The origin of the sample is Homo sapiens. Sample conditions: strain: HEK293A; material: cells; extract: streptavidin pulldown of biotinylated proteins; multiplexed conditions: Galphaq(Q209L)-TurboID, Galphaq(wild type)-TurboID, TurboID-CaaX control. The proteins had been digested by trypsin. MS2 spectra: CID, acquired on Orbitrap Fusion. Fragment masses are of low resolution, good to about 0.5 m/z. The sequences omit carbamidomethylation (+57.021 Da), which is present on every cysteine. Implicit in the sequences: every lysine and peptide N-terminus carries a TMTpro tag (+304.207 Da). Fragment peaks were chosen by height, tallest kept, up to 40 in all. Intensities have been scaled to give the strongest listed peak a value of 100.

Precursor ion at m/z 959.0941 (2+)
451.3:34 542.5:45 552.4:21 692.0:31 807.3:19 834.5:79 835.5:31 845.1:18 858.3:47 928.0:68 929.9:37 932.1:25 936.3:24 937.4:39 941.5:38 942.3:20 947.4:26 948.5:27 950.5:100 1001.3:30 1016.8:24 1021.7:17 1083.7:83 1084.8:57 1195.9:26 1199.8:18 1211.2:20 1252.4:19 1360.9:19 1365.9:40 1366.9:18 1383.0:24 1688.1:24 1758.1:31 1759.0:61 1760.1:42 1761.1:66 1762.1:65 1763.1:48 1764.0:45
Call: TELADKVTK
P(correct): 0.98
Modified residues: only the fixed ones
Molecular formula: C67[13C]21H152N14[15N]6O25
Theoretical neutral mass: 1916.1764 Da
Error: -1.4 ppm
Explained intensity: 37%
Bond coverage: 4 of 8
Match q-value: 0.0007
Protein: Myosin-9 (MYH9, P35579)
Position in protein: 1269-1277
Residues the ladder does not order: T1-E2, L3-D5, K6-V7
Annotation:
y1 451.3
y2 552.4
y4 1083.7
y4 2+ 542.5
y7 1383.0
y7 2+ 692.0
b5 834.5
b7 1365.9
p-H2O 2+ 950.5
b5 isotope 835.5
y4 isotope 1084.8
b7 isotope 1366.9